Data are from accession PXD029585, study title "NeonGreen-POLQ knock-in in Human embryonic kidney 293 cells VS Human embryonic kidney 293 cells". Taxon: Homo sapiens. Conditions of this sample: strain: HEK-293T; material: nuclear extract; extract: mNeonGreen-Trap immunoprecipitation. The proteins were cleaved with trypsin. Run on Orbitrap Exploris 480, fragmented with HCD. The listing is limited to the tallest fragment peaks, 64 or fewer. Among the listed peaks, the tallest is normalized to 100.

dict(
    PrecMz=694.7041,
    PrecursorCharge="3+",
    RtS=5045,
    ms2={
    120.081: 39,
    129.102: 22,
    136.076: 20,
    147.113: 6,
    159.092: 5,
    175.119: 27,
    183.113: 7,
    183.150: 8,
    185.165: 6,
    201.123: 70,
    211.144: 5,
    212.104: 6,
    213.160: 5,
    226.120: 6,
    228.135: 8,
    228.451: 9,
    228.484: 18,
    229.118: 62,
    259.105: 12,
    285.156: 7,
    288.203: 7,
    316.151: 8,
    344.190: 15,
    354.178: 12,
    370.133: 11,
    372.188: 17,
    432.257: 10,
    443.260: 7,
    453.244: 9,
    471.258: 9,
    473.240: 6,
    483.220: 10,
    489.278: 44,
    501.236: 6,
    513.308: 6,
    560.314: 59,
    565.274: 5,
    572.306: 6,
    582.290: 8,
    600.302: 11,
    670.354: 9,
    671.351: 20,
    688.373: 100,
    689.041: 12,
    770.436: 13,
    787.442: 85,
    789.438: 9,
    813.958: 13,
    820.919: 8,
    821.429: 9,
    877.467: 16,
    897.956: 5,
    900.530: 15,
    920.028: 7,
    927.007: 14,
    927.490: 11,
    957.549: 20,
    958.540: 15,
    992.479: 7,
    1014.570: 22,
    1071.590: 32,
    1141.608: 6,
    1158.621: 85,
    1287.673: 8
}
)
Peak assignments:
y1 +R: 175.119
y5: 565.274
y15^2: 820.919
y16^2 +L: 877.467
y17^2 +V: 927.007
b2-18: 212.104
immonium F: 120.081
Possible identities:
1. QTVLESIRTAGTLFGEGFR - fairly high, 90%
Mods: none; Elemental formula: C92H148N26O29; Monoisotopic mass: 2081.0906 Da; Share of listed intensity explained: 10%